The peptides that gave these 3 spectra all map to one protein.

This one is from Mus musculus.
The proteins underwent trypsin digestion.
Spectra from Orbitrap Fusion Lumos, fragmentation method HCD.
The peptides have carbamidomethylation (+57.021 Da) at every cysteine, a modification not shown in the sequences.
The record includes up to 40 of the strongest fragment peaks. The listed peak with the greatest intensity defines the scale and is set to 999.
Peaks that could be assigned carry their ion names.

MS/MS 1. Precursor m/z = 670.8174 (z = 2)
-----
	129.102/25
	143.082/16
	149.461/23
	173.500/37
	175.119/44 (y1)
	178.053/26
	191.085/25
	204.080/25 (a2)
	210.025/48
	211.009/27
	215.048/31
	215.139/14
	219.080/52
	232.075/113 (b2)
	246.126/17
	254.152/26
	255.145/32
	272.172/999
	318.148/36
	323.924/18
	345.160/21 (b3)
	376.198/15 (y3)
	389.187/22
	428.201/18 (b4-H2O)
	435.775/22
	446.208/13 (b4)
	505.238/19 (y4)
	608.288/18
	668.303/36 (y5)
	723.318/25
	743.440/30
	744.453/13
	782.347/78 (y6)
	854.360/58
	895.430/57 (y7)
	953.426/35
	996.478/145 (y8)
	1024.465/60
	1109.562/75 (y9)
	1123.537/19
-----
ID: ACITLNYESNR [confident, 99%]
Looks chimeric with: SMVAVMDSDTTGK (2+), giving b2 (219.080); b3 (318.148); b4 (389.187); y6 (608.288); y7 (723.318); y8 (854.360); y9 (953.426); y10 (1024.465); y11 (1123.537)

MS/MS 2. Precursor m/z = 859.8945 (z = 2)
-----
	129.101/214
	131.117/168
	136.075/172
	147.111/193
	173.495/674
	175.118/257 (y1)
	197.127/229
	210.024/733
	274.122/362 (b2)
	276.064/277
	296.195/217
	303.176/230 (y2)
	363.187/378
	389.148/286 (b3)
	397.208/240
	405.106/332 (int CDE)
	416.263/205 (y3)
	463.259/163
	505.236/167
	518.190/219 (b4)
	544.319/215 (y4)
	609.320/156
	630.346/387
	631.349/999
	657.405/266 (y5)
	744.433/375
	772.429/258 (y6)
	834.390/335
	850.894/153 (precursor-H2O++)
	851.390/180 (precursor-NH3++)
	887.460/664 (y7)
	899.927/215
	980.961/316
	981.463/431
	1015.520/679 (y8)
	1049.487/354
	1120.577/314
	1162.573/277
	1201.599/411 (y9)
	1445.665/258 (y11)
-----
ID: ICDEWQDDLQLQR [confident, 99%]

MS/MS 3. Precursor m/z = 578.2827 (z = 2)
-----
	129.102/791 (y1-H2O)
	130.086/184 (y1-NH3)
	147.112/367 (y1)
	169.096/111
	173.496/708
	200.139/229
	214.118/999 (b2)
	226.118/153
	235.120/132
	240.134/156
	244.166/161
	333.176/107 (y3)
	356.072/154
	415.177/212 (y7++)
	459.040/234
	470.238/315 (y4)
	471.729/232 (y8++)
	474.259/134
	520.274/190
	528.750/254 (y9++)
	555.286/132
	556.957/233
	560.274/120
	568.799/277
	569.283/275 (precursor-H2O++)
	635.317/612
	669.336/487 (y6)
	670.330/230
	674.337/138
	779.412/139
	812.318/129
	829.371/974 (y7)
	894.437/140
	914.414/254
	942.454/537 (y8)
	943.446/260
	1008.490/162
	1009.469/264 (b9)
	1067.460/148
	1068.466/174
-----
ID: VNICAQHGEK [confident, 99%]

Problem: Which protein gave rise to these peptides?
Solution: Tripartite motif-containing protein 30A (Trim30a, P15533).

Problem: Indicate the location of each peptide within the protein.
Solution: ACITLNYESNR (37-47), VNICAQHGEK (93-102), ICDEWQDDLQLQR (156-168).

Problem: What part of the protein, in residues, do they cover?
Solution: They cover 34 of 496 residues (7%).